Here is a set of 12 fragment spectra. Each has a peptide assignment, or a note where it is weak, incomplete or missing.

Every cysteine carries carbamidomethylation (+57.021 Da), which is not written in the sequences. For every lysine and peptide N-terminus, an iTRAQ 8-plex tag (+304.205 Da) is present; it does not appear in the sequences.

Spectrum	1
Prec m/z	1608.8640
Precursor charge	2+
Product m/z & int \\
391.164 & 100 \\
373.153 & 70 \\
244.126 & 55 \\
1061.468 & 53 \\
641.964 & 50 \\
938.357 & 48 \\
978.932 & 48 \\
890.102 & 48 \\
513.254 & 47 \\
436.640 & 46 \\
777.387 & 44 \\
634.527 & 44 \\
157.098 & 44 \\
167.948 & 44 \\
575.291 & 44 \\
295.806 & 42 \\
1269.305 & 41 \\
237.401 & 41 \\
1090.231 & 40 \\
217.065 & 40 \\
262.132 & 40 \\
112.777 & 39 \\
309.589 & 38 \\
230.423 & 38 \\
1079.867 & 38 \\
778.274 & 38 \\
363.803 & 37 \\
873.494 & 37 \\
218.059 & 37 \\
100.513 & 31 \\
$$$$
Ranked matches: no confident match

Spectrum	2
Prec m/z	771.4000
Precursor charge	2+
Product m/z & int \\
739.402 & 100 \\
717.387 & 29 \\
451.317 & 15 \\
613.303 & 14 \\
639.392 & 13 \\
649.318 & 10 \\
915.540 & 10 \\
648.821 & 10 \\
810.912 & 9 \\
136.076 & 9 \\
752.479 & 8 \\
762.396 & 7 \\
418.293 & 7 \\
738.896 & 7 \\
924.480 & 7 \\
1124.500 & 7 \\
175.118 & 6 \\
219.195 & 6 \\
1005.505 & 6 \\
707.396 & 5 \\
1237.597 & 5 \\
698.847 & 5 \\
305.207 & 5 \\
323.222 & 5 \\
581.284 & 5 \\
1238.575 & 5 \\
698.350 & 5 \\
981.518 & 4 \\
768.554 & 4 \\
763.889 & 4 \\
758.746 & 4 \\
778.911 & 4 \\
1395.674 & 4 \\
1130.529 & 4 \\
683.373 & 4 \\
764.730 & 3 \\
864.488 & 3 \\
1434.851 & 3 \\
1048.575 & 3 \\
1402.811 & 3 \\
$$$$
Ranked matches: no reliable match

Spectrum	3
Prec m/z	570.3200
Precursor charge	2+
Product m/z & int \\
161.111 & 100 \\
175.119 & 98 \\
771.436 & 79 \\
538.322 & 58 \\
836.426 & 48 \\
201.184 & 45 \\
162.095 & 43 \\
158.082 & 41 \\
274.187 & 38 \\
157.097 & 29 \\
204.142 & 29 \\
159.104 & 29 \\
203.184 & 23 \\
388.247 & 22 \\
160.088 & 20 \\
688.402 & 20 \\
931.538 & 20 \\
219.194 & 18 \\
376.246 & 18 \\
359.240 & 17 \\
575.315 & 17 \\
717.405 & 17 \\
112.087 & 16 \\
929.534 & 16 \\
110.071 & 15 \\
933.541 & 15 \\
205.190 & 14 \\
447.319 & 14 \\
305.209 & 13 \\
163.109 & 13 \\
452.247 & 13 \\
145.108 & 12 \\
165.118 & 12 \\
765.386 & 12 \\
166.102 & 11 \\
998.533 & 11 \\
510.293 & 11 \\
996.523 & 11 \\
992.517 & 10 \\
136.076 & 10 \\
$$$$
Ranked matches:
  M[Oxidation]ISEIAR (moderate, 70%)
Marked peaks: 112.087 = Imm-R-NH3 | 175.119 = y1 | 359.240 = y3 | 452.247 = b1 | 538.322 = precursor-CH4SO(2+) | 575.315 = y5 | 688.402 = y6 | 717.405 = b4-CH4SO

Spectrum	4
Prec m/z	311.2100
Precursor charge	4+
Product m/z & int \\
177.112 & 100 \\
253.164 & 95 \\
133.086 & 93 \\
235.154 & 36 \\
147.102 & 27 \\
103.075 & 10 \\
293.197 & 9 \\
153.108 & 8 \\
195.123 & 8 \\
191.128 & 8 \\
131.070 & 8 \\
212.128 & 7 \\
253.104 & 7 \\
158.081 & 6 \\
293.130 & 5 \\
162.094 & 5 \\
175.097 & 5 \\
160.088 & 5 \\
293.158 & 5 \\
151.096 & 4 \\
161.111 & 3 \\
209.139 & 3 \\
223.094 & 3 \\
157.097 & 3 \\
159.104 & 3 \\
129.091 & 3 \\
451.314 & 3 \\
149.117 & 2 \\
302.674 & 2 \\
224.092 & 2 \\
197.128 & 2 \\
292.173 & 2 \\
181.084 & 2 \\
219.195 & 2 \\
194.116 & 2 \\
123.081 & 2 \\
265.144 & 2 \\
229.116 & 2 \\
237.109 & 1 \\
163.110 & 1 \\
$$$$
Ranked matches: none found

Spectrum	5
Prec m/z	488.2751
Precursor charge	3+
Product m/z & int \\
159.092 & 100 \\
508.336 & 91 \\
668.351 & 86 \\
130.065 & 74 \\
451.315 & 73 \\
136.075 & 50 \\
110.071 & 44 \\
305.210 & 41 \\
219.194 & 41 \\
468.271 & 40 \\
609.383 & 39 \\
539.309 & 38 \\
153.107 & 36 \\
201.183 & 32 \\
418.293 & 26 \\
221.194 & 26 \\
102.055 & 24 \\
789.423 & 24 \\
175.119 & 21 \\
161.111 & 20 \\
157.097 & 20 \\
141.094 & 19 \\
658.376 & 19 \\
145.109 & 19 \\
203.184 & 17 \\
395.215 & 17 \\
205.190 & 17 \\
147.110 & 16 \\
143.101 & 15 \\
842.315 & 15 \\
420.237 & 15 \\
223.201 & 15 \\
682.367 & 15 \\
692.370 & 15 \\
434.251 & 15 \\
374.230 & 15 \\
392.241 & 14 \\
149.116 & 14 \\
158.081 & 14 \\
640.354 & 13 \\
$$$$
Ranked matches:
  YAEWTGK (strong, 90%)
Modified residues: only the fixed ones
Chemical formula: C54[13C]14H103N15[15N]2O18
Precursor mass error: -2.9 ppm
Explained intensity: 48%
Backbone bonds with an ion: 6 of 6
Marked peaks: 102.055 = Imm-E | 136.075 = Imm-Y | 159.092 = Imm-W | 305.210 = intact tag | 451.315 = y1 | 468.271 = b1 | 508.336 = y2 | 539.309 = b2 | 609.383 = y3 | 640.354 = a3 | 668.351 = b3

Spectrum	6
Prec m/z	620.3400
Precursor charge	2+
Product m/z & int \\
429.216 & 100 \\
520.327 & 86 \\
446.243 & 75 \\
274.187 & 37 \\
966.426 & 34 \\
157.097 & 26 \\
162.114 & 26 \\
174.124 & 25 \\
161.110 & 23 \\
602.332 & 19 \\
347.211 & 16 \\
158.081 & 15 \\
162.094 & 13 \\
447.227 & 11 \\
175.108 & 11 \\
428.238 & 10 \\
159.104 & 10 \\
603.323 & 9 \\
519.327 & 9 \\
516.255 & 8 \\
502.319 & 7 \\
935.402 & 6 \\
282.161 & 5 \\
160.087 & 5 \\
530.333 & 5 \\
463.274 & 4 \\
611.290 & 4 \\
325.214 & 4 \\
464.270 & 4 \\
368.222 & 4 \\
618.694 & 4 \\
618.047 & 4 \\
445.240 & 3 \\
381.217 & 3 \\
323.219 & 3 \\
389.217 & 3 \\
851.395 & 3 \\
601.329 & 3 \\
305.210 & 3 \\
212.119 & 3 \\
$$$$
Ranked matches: not identified

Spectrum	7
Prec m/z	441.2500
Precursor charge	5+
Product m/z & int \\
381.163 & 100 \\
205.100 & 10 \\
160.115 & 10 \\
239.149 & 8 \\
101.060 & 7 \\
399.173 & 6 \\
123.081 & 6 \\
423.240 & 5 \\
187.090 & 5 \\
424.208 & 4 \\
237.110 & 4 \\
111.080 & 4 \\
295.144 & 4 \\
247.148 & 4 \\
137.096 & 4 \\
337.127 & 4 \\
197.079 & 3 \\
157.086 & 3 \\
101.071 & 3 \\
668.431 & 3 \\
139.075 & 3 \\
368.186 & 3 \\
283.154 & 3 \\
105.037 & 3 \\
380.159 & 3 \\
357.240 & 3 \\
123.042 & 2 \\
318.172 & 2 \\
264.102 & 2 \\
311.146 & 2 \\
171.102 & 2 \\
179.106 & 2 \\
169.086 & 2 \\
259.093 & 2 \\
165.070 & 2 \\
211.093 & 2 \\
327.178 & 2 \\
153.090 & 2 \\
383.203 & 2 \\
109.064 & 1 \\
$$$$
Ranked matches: not identified

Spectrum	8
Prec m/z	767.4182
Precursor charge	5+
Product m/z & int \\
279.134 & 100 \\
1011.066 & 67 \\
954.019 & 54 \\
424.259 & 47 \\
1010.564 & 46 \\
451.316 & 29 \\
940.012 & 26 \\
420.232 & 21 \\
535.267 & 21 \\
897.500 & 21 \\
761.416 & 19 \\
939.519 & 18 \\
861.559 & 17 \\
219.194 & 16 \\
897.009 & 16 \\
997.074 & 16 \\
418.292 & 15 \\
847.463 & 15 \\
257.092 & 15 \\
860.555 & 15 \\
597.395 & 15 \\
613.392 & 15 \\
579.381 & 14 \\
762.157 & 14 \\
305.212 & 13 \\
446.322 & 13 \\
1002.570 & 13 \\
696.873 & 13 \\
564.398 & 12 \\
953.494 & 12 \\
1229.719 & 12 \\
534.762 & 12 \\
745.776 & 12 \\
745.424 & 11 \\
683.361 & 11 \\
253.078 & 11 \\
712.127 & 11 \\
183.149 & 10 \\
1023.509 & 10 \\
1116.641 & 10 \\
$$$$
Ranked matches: none found

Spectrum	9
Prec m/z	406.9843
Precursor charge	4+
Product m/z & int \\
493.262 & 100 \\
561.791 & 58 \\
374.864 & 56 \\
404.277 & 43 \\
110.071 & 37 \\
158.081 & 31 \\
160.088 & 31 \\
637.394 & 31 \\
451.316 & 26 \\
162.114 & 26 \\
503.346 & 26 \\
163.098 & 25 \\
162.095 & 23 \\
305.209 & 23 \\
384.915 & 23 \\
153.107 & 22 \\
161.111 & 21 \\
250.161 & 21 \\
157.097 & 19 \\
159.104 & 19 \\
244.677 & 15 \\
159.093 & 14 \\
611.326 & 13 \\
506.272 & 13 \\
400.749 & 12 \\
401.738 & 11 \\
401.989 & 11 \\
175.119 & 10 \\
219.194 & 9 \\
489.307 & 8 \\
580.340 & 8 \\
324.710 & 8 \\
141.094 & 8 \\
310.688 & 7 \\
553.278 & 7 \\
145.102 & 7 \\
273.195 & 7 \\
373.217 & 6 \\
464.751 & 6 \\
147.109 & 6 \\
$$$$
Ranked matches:
  VVHGGERPSLNR (moderate, 70%)
Marked peaks: 110.071 = Imm-H | 175.119 = y1 | 374.864 = y10(3+) | 404.277 = b1 | 464.751 = y8(2+) | 493.262 = y9(2+) | 503.346 = b2 | 553.278 = y10-NH3(2+) | 561.791 = y10(2+) | 611.326 = y11(2+)

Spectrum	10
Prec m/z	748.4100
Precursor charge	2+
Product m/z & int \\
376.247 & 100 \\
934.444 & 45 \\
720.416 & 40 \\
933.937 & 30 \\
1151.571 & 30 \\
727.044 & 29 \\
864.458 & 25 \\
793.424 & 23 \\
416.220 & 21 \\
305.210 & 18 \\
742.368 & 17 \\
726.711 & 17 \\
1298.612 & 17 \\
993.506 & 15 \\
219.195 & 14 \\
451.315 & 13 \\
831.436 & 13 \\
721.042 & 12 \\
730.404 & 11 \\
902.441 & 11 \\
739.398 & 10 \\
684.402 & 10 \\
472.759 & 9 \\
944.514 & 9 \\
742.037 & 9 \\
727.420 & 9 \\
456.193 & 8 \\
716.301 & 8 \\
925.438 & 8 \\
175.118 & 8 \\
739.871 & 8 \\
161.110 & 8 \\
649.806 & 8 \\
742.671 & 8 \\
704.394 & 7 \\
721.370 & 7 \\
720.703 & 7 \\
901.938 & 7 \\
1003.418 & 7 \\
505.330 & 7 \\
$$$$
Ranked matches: not identified

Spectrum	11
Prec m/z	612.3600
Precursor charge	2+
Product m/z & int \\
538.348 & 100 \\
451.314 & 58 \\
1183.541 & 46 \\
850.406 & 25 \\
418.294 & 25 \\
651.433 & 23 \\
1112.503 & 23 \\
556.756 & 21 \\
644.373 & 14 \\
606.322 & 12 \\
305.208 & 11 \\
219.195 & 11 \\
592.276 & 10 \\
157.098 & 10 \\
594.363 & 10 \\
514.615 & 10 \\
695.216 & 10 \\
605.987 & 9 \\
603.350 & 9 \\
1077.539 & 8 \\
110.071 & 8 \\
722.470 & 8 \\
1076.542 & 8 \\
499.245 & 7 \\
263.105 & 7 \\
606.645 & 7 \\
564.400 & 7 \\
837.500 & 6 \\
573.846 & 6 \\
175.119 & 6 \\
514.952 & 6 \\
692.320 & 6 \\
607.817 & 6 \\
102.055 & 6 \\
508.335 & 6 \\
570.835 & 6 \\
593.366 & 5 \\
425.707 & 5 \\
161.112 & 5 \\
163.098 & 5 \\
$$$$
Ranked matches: no reliable match

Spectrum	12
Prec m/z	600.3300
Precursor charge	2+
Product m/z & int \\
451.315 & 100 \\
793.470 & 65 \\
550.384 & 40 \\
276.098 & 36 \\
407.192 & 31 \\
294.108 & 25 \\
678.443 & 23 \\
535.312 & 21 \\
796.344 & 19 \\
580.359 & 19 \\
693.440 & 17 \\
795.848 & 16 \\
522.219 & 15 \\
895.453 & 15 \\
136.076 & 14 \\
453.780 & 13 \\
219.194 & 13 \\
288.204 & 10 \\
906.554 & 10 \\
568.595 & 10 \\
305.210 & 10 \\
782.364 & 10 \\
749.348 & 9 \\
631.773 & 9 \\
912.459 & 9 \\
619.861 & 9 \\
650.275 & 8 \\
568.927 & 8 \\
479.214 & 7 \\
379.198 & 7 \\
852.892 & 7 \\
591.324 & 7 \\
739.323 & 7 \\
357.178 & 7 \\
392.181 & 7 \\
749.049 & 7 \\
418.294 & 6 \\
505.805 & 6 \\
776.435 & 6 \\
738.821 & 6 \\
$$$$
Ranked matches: none found

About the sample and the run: The sample was obtained from Phaeodactylum tricornutum. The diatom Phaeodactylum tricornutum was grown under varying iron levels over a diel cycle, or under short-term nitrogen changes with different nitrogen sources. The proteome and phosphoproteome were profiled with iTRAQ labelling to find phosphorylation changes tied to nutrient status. Peptides were produced with trypsin as the protease. The instrument in this experiment was LTQ Orbitrap Velos.